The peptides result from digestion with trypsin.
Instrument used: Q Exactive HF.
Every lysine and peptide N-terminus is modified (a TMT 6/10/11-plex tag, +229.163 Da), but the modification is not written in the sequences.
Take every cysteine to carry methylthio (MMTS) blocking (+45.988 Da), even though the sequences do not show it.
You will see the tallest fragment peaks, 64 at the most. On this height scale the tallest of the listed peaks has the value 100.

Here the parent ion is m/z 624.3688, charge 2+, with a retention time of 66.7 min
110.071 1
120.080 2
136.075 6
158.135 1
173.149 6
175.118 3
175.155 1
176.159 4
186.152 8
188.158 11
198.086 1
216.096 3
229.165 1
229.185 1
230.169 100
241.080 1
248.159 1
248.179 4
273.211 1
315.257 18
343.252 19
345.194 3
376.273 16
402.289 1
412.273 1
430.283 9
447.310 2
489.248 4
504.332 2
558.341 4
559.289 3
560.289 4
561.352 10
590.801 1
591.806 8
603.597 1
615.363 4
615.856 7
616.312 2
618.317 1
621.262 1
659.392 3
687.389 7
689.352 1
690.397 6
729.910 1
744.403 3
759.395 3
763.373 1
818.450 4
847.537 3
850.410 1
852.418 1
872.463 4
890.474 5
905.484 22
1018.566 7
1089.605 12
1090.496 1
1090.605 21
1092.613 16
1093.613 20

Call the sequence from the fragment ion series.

Neutral mass 1246.723 Da (precursor m/z 624.3688, 2+).

The y series goes from the C-terminus, and its starting value is water plus a proton (19.018):
y1 376.273: +357.255 = K(+229.16)
y2 504.332: +128.059 = Q
y3 561.352: +57.020 = G
y4 690.397: +129.045 = E
y5 818.450: +128.053 = Q
y6 905.484: +87.034 = S
From the final y ion to the full peptide (MH+): 342.25 = L/I with the terminal +229.16

b series | from N-terminus | start H+ (1.007):
b1 343.252: +342.245 = L/I with the terminal +229.16
b2 430.283: +87.031 = S
b3 558.341: +128.058 = Q
b4 687.389: +129.048 = E
b5 744.403: +57.014 = G
b6 872.463: +128.060 = Q
From the end of the b ladder to the whole peptide (MH+, less water): 357.26 = K(+229.16)

Sequence matched: ISQEGQK (theoretical mass 1246.729 Da). These steps cannot tell L from I.

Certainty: 99%
Fragment ions:
tag ion 230.169
a1 315.257
b1 343.252
y1 376.273
a2 402.289
b2-H2O 412.273
b2 430.283
y2 504.332
b3 558.341
y3 561.352
parent-H2O^2+ 615.363
parent-NH3^2+ 615.856
a4 659.392
b4 687.389
y4 690.397
b5 744.403
y5 818.450
b6 872.463
y6 905.484